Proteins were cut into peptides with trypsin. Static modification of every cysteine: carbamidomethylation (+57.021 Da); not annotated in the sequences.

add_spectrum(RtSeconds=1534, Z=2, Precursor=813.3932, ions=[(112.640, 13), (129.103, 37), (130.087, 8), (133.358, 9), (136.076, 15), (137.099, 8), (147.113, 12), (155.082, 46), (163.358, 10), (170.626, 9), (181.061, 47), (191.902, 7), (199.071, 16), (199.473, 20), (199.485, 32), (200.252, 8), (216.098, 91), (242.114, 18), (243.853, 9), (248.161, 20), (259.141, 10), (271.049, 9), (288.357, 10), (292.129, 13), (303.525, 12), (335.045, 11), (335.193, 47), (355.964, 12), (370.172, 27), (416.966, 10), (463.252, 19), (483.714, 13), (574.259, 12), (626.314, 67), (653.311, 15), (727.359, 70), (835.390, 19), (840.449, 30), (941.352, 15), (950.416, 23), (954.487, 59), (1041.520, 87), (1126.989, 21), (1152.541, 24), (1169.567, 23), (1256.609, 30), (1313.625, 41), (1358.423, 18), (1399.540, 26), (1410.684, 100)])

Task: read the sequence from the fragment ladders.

From precursor m/z 813.3932 and charge 2+, the neutral mass comes to 1624.772 Da.

y fragments, read from the C-terminus, starting with one water and one proton (19.018):
y1 147.113: +128.095 = K
y2 248.161: +101.048 = T
y3 335.193: +87.032 = S
y4 463.252: +128.059 = Q
y5 626.314: +163.062 = Y
y6 727.359: +101.045 = T
y7 840.449: +113.090 = L/I
y8 954.487: +114.038 = N
y9 1041.520: +87.033 = S
y10 1169.567: +128.047 = Q
y11 1256.609: +87.042 = S
y12 1313.625: +57.016 = G
y13 1410.684: +97.059 = P
MH+ minus the last y ion: 215.10 = maybe N + T, or Q + S; order not shown

b ions in order from the N-terminus, measured from a proton (1.007):
b2 216.098: +215.091 = maybe N + T, or Q + S; order not shown
b4 370.172: +154.074 = maybe G + P; order not shown

The steps fix <gap 215.091>PGSQSNLTYQSTK, where a mass stands for residues that they leave open. L stands for leucine or isoleucine, which have the same mass.

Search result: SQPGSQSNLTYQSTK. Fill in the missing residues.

Gap 215.091 -> SQ (215.091)
Calculated mass 1624.769 Da; observed 1624.772 Da.

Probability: 0.99
Annotated peaks:
* 147.113 = y1 +K
* 248.161 = y2 +T
* 335.193 = y3 +S
* 463.252 = y4 +Q
* 626.314 = y5 +Y
* 727.359 = y6 +T
* 840.449 = y7 +L
* 954.487 = y8 +N
* 1041.520 = y9 +S
* 1169.567 = y10 +Q
* 1256.609 = y11 +S
* 1313.625 = y12 +G
* 1410.684 = y13 +P
* 216.098 = b2 +SQ
* 370.172 = b4 +PG
* 129.103 = y1-H2O
* 130.087 = y1-NH3
* 1152.541 = y10-NH3
* 199.071 = b2-NH3
* 155.082 = internal PG
* 242.114 = internal PGS
* 292.129 = internal YQ
* 136.076 = immonium Y